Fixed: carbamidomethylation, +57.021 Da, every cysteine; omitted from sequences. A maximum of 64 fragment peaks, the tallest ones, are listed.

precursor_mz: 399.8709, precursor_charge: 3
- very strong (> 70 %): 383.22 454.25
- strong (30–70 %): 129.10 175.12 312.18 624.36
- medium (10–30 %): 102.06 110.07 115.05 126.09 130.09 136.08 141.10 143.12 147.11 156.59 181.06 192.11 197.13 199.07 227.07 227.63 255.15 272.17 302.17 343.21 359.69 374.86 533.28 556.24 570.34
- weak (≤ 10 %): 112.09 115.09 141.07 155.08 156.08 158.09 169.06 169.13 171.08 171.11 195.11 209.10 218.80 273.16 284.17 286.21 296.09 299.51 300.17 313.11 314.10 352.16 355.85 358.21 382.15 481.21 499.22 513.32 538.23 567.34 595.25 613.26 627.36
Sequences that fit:
1. EDSK(gg)GLAAHR, 99%
Precursor error: +0.9 ppm; Source protein: Smoothelin (SMTN, P53814); Protein positions: 143-152; Protein's organism: Homo sapiens; Neutral mass: 1196.591 Da; Order not shown by the fragments: E1-K4
Assigned peaks: 175.12: y1; 312.18: y2; 156.59: y2++; 383.22: y3; 192.11: y3++; 454.25: y4; 227.63: y4++; 567.34: y5; 284.17: y5++; 624.36: y6; 158.09: y1-NH3; 227.07: b2-H2O; 314.10: b3-H2O; 556.24: b4-H2O; 613.26: b5-H2O; 102.06: a1; 143.12: internal GL-CO; 171.11: internal GL; 209.10: internal AH; 272.17: internal K(gg)G-CO; 300.17: internal K(gg)G; 110.07: immonium H; 112.09: immonium R-NH3

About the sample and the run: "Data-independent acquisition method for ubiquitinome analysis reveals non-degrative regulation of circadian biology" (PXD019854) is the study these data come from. Taxon: Homo sapiens. enzyme=trypsin. MS2 spectra: HCD, acquired on Q Exactive.